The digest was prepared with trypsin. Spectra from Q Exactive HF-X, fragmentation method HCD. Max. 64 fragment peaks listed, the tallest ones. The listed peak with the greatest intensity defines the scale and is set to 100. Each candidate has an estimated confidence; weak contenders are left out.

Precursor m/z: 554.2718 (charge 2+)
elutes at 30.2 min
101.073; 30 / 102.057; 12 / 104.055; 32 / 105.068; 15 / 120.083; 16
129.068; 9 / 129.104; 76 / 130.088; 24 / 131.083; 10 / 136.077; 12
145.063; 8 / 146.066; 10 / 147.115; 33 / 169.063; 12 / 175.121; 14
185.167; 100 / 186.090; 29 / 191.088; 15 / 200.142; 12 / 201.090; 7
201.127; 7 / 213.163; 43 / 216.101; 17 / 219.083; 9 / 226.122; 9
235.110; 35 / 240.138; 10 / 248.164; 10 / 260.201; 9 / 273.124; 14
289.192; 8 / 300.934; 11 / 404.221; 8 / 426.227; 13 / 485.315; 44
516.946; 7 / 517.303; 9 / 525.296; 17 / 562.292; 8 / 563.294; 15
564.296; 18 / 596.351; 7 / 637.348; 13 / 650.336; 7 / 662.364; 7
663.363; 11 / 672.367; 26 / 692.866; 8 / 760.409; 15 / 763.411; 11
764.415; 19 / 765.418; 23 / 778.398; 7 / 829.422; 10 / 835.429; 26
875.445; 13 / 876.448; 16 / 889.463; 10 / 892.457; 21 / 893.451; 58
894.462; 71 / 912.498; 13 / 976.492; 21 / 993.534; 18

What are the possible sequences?
- MSEM(ox)QPQLK (prob. 99%)

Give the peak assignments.
y1-H2O = 129.104, y4 = 485.315, y1 = 147.115, immonium M = 104.055, immonium Q = 101.073, y1-NH3 = 130.088, y8 = 976.492, a2 = 191.088, y6 = 760.409, y8-CH4SO = 912.498, immonium E = 102.057, y7 = 889.463, y2 = 260.201, b2 = 219.083, y5-NH3 = 596.351

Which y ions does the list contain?
y1, y2, y4, y6, y7 and y8.